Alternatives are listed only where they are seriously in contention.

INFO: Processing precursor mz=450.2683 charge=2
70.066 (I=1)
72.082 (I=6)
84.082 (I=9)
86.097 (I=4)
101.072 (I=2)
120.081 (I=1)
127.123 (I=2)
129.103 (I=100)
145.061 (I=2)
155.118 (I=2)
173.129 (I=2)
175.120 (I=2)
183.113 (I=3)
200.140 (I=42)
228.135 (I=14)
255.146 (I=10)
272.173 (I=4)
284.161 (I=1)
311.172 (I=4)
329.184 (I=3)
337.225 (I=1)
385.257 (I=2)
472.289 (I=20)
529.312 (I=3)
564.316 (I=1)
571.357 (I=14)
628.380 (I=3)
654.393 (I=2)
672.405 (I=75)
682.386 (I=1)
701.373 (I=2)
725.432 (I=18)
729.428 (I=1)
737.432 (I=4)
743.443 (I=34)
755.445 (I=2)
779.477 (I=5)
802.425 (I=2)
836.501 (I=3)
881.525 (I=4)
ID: [+57.0215]-VATVSLPR
Assignment confidence: 80%
Lower-ranked matches: anything else [20%]
Precursor neutral mass: 898.522 Da
Annotation: immonium P at 70.066; immonium V at 72.082; immonium L/I at 86.097; a1 at 129.103; y1 at 175.120; a2 at 200.140; b2 at 228.135; y2-17 at 255.146; y2 at 272.173; b3-18 at 311.172; b3 at 329.184; y3 at 385.257; y4 at 472.289; y5 at 571.357; y6-18 at 654.393; y6 at 672.405; y7 at 743.443

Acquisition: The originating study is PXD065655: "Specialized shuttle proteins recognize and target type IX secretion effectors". The specimen is from Flavobacterium johnsoniae. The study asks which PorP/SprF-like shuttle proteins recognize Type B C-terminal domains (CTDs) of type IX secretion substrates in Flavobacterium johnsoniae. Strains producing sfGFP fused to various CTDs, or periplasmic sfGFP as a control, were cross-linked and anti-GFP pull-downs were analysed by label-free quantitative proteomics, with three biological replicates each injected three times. Recorded for this sample: strain: CJ1827 (streptomycin-resistant derivative of ATCC 17061); material: cell lysate; medium: Casitone Yeast Extract (CYE); extract: anti-GFP co-immunoprecipitation after DSSO cross-linking. For digestion, trypsin was used. The instrument in this experiment was Q Exactive Plus. The peak lists were processed by MaxQuant, which moves fragments of known charge to their 1+ m/z.